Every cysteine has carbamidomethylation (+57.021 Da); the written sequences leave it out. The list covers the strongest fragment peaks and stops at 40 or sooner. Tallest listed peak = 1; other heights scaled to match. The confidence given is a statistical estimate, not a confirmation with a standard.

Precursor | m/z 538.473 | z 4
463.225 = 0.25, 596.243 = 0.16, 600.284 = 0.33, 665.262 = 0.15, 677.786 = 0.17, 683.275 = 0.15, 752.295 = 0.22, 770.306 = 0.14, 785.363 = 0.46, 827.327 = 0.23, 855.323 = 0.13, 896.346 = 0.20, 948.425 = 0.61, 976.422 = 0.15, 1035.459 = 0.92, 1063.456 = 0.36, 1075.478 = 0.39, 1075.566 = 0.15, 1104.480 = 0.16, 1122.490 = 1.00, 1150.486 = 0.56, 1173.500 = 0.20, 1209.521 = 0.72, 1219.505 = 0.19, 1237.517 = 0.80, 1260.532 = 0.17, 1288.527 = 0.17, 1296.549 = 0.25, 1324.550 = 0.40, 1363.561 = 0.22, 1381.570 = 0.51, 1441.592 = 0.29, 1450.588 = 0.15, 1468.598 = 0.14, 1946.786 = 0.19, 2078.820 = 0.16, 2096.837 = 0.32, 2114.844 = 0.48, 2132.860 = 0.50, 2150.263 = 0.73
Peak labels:
y5: 463.23
y6 +H: 600.28
y8 +GQ: 785.36
y9 +Y: 948.43
y10 +S: 1035.46
y11 +S: 1122.49
y12 +S[Formyl]: 1237.52
y13 +S: 1324.55
y14 +G: 1381.57
y15 +S: 1468.60
b6: 596.24
b7 +S: 683.28
b8 +S: 770.31
b9 +G: 827.33
y11-18: 1104.48
y12-18: 1219.51
y14-18: 1363.56
y15-18: 1450.59
y20-18: 1946.79
b7-18: 665.26
b8-18: 752.30
b10-18: 896.35
Putative peptide: GEQHGSSSGSS[Formyl]SSYGQHGSGSR (0.40); else GEQHGSSSGSSS[Formyl]SYGQHGSGSR (0.20); else GEQHGSSSGSSSS[Formyl]YGQHGSGSR (0.20); else GEQHGSSSGS[Formyl]SSSYGQHGSGSR (0.05)
The site of the modification is ambiguous.

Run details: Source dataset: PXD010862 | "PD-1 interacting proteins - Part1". The analysed material came from Mus musculus. Sample conditions: material: CD4+ effector T cells; extract: Strep-Tactin affinity purification of PD-1 complexes. Proteins were subjected to digestion with trypsin. The instrument used was Orbitrap Fusion Lumos. Fragment m/z values are singly charged equivalents where a charge could be assigned, and as recorded otherwise.